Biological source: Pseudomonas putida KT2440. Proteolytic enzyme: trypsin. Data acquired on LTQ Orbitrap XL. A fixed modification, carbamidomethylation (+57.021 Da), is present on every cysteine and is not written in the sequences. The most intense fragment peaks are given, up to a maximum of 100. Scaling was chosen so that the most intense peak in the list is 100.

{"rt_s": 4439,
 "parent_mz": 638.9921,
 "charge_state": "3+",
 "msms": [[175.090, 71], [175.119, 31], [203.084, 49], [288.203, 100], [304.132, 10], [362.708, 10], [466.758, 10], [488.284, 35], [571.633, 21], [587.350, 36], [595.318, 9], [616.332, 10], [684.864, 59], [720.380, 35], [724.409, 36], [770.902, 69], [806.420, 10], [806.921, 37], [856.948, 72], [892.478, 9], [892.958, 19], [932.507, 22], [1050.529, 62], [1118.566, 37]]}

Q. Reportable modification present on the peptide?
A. No, nothing to report.

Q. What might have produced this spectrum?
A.
1. MATATAHLADHAHVAEIR - 99%

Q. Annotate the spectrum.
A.
- 175.12: y1+
- 288.20: y2+
- 488.28: y4+
- 587.35: y5+
- 724.41: y6+
- 362.71: y6++
- 932.51: y8+
- 466.76: y8++
- 1118.57: y10+
- 616.33: y11++
- 684.86: y12++
- 720.38: y13++
- 770.90: y14++
- 806.42: y15++
- 856.95: y16++
- 571.63: y16+++
- 203.08: b2+
- 304.13: b3+
- 175.09: a2+